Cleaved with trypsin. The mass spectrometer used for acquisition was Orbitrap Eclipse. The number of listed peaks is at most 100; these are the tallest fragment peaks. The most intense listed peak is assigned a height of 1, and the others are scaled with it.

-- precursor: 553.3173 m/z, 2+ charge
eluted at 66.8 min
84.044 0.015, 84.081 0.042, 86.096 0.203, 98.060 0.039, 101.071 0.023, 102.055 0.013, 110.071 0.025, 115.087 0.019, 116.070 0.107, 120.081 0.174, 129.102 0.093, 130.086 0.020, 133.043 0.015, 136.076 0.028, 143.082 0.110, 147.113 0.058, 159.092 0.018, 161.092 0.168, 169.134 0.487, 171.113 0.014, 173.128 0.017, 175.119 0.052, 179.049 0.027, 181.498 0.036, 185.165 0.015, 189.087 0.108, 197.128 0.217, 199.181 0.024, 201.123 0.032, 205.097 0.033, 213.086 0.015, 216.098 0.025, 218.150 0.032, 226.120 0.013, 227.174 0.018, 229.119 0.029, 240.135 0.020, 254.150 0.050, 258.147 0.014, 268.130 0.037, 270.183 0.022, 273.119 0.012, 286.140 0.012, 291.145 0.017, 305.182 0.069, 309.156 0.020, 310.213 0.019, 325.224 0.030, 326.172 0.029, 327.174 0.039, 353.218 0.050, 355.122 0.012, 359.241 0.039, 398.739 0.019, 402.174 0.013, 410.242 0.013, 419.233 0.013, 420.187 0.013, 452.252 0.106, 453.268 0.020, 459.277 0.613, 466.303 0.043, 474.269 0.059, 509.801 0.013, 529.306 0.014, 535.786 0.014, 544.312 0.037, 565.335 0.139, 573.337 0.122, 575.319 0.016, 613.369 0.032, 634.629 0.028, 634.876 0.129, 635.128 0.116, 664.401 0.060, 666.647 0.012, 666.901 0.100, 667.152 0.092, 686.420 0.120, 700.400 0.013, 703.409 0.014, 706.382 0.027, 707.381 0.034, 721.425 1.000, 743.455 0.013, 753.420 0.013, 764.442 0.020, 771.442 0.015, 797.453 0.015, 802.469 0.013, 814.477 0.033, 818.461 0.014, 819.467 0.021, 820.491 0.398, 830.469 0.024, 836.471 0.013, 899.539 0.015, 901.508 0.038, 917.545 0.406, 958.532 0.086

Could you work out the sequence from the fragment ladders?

A neutral mass of 1104.620 Da follows from the precursor at m/z 553.3173 with charge 2+.

Beginning at water plus a proton (19.018), read the y ions from the C-terminus:
y1 147.113: +128.095 = K
y2 218.150: +71.037 = A
y3 305.182: +87.032 = S
y4 452.252: +147.070 = F
y5 565.335: +113.083 = L/I
y6 664.401: +99.066 = V
y7 721.425: +57.024 = G
y8 820.491: +99.066 = V
y9 917.545: +97.054 = P
Remainder from the last y ion to MH+: 188.08 = a gap, perhaps S + T

Series: b; read from: N-terminus; start: a proton (1.007):
b2 189.087: +188.080 = a gap, perhaps G + M, or S + T
b3 286.140: +97.053 = P

That gives {188.080}PVGVLFSAK; these steps do not settle the rest. Mass does not tell L from I, so L stands for either.

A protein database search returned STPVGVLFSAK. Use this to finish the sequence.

The gap of 188.080 is ST, calculated 188.080.
Its calculated mass is 1104.618 Da, and the precursor gives 1104.620.

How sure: firm
Labelled peaks: y7 721.43; y9(2+) 459.28; internal-PV-CO 169.13; y9 917.55; y8 820.49; internal-PV 197.13; imm(L/I) 86.10; imm(F) 120.08; a2 161.09; y5 565.34; b2 189.09; y4 452.25; y1-H2O 129.10; y3 305.18; y6 664.40; y1 147.11; internal-PVG 254.15; internal-PVGV 353.22; internal-PVGVL 466.30; imm(K-NH3) 84.08; precursor-H2O(2+) 544.31; b3-H2O 268.13; y2 218.15; y2-NH3 201.12; internal-PVGVLF 613.37; internal-GVL 270.18; y1-NH3 130.09; y9-H2O 899.54; a3 258.15; y7-H2O 703.41; y10(2+) 509.80; internal-LFSA 419.23; b3 286.14
Probable co-eluting peptide: FGSQIVDALR [z=2] - y1 175.12; b2 205.10; y3 359.24; b4 420.19; y4 474.27; y5 573.34; y6 686.42; y7 814.48; y8 901.51; y9 958.53